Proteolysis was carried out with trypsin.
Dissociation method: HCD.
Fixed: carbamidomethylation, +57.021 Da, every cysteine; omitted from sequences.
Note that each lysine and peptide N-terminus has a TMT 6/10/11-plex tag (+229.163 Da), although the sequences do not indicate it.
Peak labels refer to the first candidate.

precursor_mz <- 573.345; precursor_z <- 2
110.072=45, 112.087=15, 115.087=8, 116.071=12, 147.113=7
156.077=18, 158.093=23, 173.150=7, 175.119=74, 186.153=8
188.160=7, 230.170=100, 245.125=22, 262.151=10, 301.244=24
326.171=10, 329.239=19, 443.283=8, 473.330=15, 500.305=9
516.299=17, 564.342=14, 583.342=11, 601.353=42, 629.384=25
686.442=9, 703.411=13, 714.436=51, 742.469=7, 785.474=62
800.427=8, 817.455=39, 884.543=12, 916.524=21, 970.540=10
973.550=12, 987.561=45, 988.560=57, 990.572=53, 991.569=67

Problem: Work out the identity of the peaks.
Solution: immonium R-NH3 at 112.087, y1-NH3 at 158.093, y1 at 175.119, intact tag at 230.170, y2-NH3 at 245.125, y2 at 262.151, a1 at 301.244, b1 at 329.239, b2 at 443.283, b3 at 500.305, precursor-H2O++ at 564.342, b4-H2O at 583.342, b4 at 601.353, a5 at 686.442, y7 at 703.411, b5 at 714.436, b6 at 785.474, y8-NH3 at 800.427, y8 at 817.455, b7 at 884.543

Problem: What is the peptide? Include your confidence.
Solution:
1) VNGTLAVSR (99%)

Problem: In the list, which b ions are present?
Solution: b1, b2, b3, b4, b5, b6 and b7.

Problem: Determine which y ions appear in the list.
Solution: y1, y2, y7 and y8.

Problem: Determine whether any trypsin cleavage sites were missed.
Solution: It has none.